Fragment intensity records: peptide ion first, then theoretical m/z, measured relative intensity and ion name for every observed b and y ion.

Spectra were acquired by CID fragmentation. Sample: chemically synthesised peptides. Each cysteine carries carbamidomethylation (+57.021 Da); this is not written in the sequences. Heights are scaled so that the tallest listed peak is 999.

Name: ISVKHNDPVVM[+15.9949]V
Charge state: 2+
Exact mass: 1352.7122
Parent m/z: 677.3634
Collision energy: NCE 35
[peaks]
201.123 <20> "b2+"
265.122 <230> "y2+"
300.192 <10> "b3+"
364.190 <130> "y3+"
428.287 <30> "b4+"
446.238 <10> "b8++"
463.258 <20> "y4+"
495.772 <60> "b9++"
527.771 <40> "y9++"
545.306 <330> "b10++"
560.311 <899> "y5+"
565.346 <70> "b5+"
577.305 <110> "y10++"
618.824 <999> "b11++"
620.821 <110> "y11++"
789.381 <20> "y7+"
794.416 <909> "b7+"
891.468 <20> "b8+"
926.440 <90> "y8+"
990.537 <370> "b9+"
1054.535 <40> "y9+"
1089.605 <460> "b10+"
$$$$

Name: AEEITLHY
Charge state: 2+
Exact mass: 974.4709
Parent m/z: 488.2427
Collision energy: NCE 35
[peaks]
182.081 <240> "y1+"
201.087 <60> "b2+"
267.140 <30> "y4++"
319.140 <529> "y2+"
323.682 <20> "y5++"
330.130 <40> "b3+"
397.706 <290> "b7++"
432.224 <629> "y3+"
443.214 <430> "b4+"
452.724 <20> "y7++"
533.272 <999> "y4+"
544.261 <140> "b5+"
657.345 <140> "b6+"
775.398 <30> "y6+"
794.404 <450> "b7+"
$$$$

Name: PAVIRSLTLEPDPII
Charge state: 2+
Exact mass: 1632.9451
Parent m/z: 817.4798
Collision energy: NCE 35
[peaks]
342.239 <200> "y3+"
457.266 <30> "y4+"
537.351 <60> "b5+"
540.824 <20> "b10++"
554.318 <450> "y5+"
589.351 <20> "b11++"
624.383 <30> "b6+"
646.864 <80> "b12++"
683.361 <280> "y6+"
683.901 <90> "y12++"
695.390 <160> "b13++"
737.467 <260> "b7+"
751.932 <450> "b14++"
796.445 <40> "y7+"
838.515 <100> "b8+"
897.493 <90> "y8+"
951.599 <719> "b9+"
1080.641 <999> "b10+"
1097.609 <30> "y10+"
1177.694 <20> "b11+"
1253.710 <20> "y11+"
1292.721 <430> "b12+"
1366.794 <20> "y12+"
$$$$

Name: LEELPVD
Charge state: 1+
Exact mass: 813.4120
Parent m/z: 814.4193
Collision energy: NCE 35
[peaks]
243.134 <40> "b2+"
330.166 <999> "y3+"
372.177 <80> "b3+"
443.250 <110> "y4+"
485.261 <280> "b4+"
572.293 <50> "y5+"
582.313 <60> "b5+"
681.382 <400> "b6+"
701.335 <50> "y6+"
$$$$

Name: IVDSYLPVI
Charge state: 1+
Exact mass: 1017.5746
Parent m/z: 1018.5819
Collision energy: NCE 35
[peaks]
328.223 <60> "y3+"
415.219 <10> "b4+"
441.307 <120> "y4+"
578.282 <190> "b5+"
604.370 <20> "y5+"
691.366 <999> "b6+"
788.419 <60> "b7+"
806.429 <20> "y7+"
887.487 <420> "b8+"
905.498 <20> "y8+"
$$$$

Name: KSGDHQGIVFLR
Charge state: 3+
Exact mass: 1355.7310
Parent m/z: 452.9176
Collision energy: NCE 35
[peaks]
175.119 <40> "y1+"
263.124 <80> "b5++"
267.674 <40> "y4++"
288.203 <60> "y2+"
327.154 <230> "b6++"
352.726 <30> "y6++"
355.664 <120> "b7++"
388.183 <40> "b4+"
412.206 <360> "b8++"
416.756 <190> "y7++"
435.271 <380> "y3+"
461.741 <70> "b9++"
485.285 <150> "y8++"
525.242 <310> "b5+"
534.340 <619> "y4+"
535.275 <220> "b10++"
542.799 <10> "y9++"
571.309 <160> "y10++"
591.817 <20> "b11++"
614.825 <999> "y11++"
647.424 <100> "y5+"
704.445 <460> "y6+"
710.322 <30> "b7+"
823.406 <20> "b8+"
832.504 <50> "y7+"
$$$$

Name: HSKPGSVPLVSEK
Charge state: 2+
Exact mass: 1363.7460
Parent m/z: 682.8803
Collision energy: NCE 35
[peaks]
225.098 <130> "b2+"
276.155 <20> "y2+"
336.700 <20> "y6++"
353.193 <70> "b3+"
363.187 <60> "y3+"
462.256 <30> "y4+"
501.790 <20> "b10++"
507.267 <50> "b5+"
545.306 <20> "b11++"
570.835 <170> "y11++"
575.340 <10> "y5+"
594.299 <10> "b6+"
609.828 <90> "b12++"
614.351 <120> "y12++"
672.393 <130> "y6+"
693.368 <50> "b7+"
771.461 <20> "y7+"
858.493 <10> "y8+"
903.505 <20> "b9+"
915.515 <50> "y9+"
1002.573 <80> "b10+"
1012.567 <999> "y10+"
1089.605 <30> "b11+"
1140.662 <190> "y11+"
1218.648 <40> "b12+"
1227.694 <40> "y12+"
$$$$

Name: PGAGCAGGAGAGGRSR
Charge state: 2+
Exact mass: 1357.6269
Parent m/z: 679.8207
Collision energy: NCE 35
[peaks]
226.119 <272> "b3+"
262.151 <272> "y2+"
283.140 <272> "b4+"
423.220 <182> "y10++"
443.171 <272> "b5+"
514.208 <545> "b6+"
532.295 <363> "y5+"
538.754 <272> "y12++"
549.249 <182> "b14++"
567.265 <636> "y13++"
571.229 <91> "b7+"
592.765 <182> "b15++"
602.784 <272> "y14++"
603.332 <636> "y6+"
628.251 <182> "b8+"
631.294 <999> "y15++"
660.354 <545> "y7+"
699.288 <272> "b9+"
731.391 <272> "y8+"
788.412 <363> "y9+"
827.346 <182> "b11+"
845.434 <545> "y10+"
916.471 <363> "y11+"
1097.490 <272> "b14+"
1184.523 <182> "b15+"
$$$$